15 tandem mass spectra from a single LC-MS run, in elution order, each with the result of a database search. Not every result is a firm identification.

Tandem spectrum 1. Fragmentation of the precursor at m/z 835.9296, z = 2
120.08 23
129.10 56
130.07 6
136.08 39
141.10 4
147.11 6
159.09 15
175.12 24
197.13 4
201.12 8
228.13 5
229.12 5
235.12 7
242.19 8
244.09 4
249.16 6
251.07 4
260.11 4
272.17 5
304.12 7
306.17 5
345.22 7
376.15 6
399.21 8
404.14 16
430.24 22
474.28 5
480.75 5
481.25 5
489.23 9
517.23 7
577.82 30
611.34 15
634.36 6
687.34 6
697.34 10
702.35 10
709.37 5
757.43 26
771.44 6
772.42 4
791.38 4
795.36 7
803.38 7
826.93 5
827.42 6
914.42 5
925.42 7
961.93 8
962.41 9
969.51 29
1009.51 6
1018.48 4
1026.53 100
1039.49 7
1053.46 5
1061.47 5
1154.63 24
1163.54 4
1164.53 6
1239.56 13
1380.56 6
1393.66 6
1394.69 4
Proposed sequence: no peptide assigned
Measured neutral mass: 1669.845 Da

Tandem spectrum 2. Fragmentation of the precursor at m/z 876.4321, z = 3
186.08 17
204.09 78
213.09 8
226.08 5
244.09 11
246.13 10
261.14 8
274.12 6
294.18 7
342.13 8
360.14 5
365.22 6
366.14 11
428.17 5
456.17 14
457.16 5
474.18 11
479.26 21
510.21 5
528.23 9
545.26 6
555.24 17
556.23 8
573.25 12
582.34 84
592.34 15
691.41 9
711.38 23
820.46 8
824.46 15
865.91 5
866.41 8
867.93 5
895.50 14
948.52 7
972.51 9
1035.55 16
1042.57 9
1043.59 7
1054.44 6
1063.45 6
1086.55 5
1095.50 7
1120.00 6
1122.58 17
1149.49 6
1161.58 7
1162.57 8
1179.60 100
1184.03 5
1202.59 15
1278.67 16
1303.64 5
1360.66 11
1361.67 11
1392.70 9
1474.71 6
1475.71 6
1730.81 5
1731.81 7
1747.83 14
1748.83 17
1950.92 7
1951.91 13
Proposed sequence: not identified
Measured neutral mass: 2626.274 Da

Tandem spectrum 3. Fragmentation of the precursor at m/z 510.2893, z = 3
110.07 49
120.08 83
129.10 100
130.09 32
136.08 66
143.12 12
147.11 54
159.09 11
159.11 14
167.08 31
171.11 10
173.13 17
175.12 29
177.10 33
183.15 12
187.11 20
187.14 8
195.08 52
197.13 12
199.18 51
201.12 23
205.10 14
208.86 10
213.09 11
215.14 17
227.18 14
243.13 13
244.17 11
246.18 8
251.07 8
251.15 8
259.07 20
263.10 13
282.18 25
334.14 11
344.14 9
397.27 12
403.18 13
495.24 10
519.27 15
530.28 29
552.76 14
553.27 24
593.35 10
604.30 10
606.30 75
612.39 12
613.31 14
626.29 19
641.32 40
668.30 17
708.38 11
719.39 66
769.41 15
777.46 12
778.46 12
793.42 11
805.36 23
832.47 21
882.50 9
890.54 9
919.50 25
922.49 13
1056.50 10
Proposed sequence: no reliable match
Measured neutral mass: 1527.846 Da

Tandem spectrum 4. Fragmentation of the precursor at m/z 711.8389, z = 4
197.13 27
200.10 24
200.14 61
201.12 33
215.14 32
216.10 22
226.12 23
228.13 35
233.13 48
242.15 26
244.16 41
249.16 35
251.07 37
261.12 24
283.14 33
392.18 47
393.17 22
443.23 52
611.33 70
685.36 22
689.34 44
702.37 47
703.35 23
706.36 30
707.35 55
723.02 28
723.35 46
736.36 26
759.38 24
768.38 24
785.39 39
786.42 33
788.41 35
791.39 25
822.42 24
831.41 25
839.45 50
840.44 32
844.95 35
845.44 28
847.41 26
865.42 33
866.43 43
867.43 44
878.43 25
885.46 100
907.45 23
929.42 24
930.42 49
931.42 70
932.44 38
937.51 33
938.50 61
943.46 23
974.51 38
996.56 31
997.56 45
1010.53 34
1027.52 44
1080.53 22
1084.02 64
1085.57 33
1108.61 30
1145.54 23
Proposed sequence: VGPYFNPQETYHYYSLPVC[Carbamidomethyl]RPEK, probable
PTMs: carbamidomethylation on C19
Measured neutral mass: 2843.326 Da
Peaks accounted for: 443.23 (y7++), 689.34 (y5), 706.36 (y11++), 723.02 (y17+++), 723.35 (y17+++ 13C), 788.41 (y6), 847.41 (y13-H2O++), 885.46 (y7), 1084.02 (y17++)

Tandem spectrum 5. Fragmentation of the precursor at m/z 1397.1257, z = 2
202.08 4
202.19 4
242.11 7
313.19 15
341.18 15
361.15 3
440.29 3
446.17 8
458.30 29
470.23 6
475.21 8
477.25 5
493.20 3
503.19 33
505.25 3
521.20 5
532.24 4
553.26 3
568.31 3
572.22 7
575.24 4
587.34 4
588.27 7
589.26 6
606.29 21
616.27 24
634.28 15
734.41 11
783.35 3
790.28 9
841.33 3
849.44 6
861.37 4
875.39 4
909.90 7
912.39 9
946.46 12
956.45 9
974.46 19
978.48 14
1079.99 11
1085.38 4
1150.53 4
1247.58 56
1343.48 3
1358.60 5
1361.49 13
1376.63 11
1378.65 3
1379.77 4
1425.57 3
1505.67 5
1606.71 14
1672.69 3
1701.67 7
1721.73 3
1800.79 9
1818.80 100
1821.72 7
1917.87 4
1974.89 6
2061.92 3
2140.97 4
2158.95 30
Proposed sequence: unidentified
Measured neutral mass: 2792.237 Da
Part of the spectrum fits: EGGYGGLPSGVPDTEEPGDEDFEPTIK (2+), giving 458.30 (y4), 521.20 (b6), 587.34 (y5), 634.28 (b7), 734.41 (y6), 849.44 (y7), 875.39 (b10), 974.46 (b11), 978.48 (y8), 1150.53 (y10), 1247.58 (y11), 1376.63 (y12), 1505.67 (y13), 1606.71 (y14), 1721.73 (y15), 1818.80 (y16), 1917.87 (y17), 1974.89 (y18), 2061.92 (y19)

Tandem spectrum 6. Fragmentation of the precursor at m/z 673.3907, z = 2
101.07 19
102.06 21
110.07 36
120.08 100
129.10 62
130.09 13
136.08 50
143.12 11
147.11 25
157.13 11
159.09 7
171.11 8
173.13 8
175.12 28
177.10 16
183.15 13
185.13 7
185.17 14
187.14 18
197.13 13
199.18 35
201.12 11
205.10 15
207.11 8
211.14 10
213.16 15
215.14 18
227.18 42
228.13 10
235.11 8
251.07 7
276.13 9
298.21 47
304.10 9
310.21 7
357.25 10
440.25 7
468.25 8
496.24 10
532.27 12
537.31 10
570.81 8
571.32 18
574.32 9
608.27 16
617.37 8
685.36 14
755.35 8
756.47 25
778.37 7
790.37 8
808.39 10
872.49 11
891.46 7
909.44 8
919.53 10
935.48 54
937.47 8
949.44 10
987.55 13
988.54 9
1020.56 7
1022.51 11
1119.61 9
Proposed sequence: LIAIPSALAYGEK, likely
Measured neutral mass: 1344.767 Da
Peaks accounted for: 102.06 (immonium E), 129.10 (y1-H2O), 130.09 (y1-NH3), 136.08 (immonium Y), 147.11 (y1), 199.18 (a2), 227.18 (b2), 298.21 (b3), 440.25 (int. PSALA), 468.25 (y9++), 496.24 (y4), 935.48 (y9), 1119.61 (y11)

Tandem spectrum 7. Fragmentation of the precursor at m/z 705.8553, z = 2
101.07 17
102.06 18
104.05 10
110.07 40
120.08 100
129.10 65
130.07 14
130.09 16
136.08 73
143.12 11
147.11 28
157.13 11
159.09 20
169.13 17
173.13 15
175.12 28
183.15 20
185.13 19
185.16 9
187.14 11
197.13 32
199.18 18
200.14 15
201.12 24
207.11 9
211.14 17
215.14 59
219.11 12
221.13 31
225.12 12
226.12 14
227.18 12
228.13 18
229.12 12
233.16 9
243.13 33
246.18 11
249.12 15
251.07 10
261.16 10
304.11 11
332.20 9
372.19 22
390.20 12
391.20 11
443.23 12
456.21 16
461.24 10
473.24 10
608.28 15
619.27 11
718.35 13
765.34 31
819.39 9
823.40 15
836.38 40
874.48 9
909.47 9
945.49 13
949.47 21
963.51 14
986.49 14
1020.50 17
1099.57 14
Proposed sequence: ELFALAGSMEDVK with an M+1 precursor, probable
PTMs: none
Measured neutral mass: 1409.696 Da (M+1 peak)
Peaks accounted for: 102.06 (a1), 104.05 (immonium M), 120.08 (immonium F), 129.10 (y1-H2O), 130.09 (y1-NH3), 147.11 (y1), 215.14 (a2), 225.12 (b2-H2O), 243.13 (b2), 246.18 (y2), 332.20 (int. LFA), 372.19 (b3-H2O), 390.20 (b3), 443.23 (b4-H2O), 461.24 (b4), 765.34 (y7), 836.38 (y8), 949.47 (y9), 1020.50 (y10)

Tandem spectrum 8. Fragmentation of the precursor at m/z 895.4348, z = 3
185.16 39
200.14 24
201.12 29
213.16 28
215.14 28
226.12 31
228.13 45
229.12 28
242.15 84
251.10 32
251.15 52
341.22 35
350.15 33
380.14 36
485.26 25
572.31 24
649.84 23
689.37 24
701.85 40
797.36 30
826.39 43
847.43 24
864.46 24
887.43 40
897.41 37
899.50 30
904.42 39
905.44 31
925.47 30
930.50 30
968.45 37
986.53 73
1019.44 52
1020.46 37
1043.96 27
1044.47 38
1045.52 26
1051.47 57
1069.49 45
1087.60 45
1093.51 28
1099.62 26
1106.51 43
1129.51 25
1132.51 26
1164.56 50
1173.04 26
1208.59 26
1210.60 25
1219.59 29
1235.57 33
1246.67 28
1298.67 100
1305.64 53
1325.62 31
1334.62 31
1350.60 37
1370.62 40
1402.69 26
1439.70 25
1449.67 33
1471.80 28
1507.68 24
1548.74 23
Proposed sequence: no confident match
Measured neutral mass: 2683.283 Da

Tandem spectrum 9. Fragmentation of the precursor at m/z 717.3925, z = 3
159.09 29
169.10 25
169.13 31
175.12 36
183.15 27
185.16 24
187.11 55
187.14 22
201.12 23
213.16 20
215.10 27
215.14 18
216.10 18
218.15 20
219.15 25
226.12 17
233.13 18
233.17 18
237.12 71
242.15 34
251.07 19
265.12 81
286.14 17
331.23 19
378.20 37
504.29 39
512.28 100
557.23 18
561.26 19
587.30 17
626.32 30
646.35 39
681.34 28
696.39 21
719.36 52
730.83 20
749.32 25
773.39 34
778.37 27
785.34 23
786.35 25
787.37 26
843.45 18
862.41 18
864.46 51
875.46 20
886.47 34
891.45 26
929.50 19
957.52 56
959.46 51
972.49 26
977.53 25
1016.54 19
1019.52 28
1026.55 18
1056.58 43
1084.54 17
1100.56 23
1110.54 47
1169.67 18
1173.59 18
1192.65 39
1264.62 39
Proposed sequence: no confident match
Measured neutral mass: 2149.156 Da

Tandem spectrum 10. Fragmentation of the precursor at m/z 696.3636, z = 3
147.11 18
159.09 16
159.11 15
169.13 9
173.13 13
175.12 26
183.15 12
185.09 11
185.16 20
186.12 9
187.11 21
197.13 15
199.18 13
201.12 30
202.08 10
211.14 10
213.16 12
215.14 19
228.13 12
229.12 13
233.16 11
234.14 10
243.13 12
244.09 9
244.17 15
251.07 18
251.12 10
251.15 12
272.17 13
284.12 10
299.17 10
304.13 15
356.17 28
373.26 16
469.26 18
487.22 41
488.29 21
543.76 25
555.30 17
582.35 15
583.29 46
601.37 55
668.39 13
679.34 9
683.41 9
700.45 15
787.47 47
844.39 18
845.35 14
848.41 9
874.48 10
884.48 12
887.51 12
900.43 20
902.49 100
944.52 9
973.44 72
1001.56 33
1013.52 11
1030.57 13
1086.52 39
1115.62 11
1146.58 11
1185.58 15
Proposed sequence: no confident match
Measured neutral mass: 2086.069 Da

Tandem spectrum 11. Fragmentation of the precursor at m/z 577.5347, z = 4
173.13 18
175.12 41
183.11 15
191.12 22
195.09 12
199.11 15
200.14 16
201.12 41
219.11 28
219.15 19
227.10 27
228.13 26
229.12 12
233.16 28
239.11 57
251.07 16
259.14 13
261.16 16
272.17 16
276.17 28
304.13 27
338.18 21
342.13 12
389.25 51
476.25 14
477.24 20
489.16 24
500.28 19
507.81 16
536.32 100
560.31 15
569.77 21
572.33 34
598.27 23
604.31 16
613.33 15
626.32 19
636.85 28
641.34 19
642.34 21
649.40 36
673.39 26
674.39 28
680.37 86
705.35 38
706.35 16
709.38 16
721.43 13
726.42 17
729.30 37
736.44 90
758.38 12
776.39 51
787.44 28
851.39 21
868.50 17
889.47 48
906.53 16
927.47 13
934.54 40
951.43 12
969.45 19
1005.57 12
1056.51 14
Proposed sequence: no confident match
Measured neutral mass: 2306.110 Da

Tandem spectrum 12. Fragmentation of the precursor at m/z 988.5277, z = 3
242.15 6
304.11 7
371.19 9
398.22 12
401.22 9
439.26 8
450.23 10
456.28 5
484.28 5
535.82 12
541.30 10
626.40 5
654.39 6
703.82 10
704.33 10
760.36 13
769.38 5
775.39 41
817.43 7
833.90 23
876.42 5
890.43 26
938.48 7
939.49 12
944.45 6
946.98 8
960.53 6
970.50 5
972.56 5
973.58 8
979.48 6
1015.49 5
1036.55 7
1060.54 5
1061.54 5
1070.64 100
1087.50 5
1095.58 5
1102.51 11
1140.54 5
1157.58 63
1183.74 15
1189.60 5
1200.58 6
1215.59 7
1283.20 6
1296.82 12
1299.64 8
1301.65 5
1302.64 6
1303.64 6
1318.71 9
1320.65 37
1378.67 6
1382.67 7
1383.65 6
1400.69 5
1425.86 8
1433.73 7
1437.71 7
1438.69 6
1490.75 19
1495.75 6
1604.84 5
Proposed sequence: no reliable match
Measured neutral mass: 2962.561 Da
Part of the spectrum fits: GIAELGIYPAVDPLDSTSR (2+), giving 242.15 (b3), 371.19 (b4), 450.23 (y4), 484.28 (b5), 541.30 (b6), 775.39 (y7), 1157.58 (y11), 1320.65 (y12), 1433.73 (y13), 1490.75 (y14)

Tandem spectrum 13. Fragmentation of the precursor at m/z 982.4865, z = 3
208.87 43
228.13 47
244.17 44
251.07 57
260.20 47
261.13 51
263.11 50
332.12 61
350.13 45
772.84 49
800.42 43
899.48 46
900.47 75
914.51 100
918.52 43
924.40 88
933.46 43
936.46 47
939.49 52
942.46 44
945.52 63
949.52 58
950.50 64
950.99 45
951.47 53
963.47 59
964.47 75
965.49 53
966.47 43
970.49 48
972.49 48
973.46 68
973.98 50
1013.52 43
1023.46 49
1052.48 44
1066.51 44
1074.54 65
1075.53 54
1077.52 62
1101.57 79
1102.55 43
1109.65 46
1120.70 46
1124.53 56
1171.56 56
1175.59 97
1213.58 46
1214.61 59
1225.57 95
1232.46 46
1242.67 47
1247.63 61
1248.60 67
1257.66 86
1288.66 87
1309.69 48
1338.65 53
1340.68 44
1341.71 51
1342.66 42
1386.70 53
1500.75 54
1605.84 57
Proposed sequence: none found
Measured neutral mass: 2944.438 Da

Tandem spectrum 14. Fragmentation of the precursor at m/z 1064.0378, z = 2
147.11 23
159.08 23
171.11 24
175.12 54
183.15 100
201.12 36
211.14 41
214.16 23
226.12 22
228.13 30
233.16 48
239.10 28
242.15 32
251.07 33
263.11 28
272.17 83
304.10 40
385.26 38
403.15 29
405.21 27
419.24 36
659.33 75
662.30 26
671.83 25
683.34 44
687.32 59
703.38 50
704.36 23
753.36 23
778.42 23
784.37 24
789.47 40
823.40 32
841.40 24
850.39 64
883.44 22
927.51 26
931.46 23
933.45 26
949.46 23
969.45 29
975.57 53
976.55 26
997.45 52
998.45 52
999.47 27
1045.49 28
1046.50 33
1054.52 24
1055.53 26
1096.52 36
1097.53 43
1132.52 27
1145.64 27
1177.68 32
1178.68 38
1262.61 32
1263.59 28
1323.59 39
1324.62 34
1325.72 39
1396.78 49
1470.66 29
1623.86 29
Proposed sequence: unidentified
Measured neutral mass: 2126.061 Da

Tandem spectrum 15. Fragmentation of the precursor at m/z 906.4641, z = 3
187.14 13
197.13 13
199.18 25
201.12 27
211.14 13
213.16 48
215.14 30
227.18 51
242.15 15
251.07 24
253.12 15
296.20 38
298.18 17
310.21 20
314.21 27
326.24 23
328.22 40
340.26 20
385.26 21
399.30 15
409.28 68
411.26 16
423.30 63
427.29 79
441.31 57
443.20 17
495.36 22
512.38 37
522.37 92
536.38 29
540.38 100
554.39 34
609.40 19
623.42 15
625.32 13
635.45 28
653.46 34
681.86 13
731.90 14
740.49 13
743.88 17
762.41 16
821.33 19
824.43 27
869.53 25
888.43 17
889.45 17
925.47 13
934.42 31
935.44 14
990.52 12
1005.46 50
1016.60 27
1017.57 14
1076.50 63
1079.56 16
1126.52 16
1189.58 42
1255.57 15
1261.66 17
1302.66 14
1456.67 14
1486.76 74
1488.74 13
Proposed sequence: unidentified
Measured neutral mass: 2716.370 Da

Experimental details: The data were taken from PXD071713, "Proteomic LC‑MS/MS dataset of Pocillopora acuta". Material from Pocillopora acuta was analysed. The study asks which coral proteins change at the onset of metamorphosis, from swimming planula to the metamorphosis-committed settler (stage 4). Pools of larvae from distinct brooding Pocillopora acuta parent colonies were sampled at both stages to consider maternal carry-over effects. Pools of 10 larvae extracted with TFA and neutralised with Tris, reduced (TCEP), alkylated (chloroacetamide), trypsin-digested and C18-desalted. NanoLC on CSH C18 with a 45 min gradient, Q Exactive HF, positive ESI, Top20 DDA. Sample conditions: material: whole larvae (pool of 10); time: stage 4 settler. Proteins were digested with trypsin. Tandem mass spectra were obtained on Q Exactive HF by means of HCD fragmentation.